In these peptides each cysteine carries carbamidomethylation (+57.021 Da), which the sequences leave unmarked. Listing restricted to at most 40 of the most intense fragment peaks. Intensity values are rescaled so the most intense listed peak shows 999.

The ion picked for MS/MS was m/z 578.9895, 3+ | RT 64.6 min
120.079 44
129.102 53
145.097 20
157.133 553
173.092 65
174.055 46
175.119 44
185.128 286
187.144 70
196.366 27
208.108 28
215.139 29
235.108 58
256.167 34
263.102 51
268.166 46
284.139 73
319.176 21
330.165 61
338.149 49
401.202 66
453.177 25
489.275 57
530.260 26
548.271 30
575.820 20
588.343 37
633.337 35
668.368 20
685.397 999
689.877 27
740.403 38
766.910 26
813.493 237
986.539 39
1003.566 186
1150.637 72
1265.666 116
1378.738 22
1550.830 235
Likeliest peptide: ALATIDFW(kyn)KPVSNIR (confidence 0.90)
Mods: oxidation to kynurenine on W8; Elemental formula: C80H127N21O22; Mass error: +0.1 ppm; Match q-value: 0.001; Taxon: Sordaria macrospora; Order taken from the database: A1-L2, S12-I14
Identified fragments:
immonium F	120.079
internal-AT-CO	145.097
a2	157.133
internal-AT	173.092
y1	175.119
b2	185.128
internal-TI-CO	187.144
internal-TI	215.139
internal-DF-CO	235.108
b3	256.167
internal-DF	263.102
internal-W(kyn)K	319.176
internal-TID	330.165
internal-FW(kyn)	338.149
internal-ATID	401.202
internal-DFW(kyn)	453.177
y4	489.275
y9 2+	575.820
y5	588.343
y10 2+	633.337
y6-NH3	668.368
y6	685.397
y11 2+	689.877
y12 2+	740.403
y13-H2O 2+	766.910
y7	813.493
y8-NH3	986.539
y8	1003.566
y9	1150.637
y10	1265.666
y11	1378.738
y13	1550.830

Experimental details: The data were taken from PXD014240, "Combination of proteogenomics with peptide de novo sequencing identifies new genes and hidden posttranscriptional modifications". This sample is of Sordaria macrospora origin. Sample details: strain: R19027 (wild type); genotype: wild type; genome: PRJNA391581; material: mycelium; time: 7 days; medium: BMM liquid medium; method: trypsin digestion, pH 8. Digest: trypsin.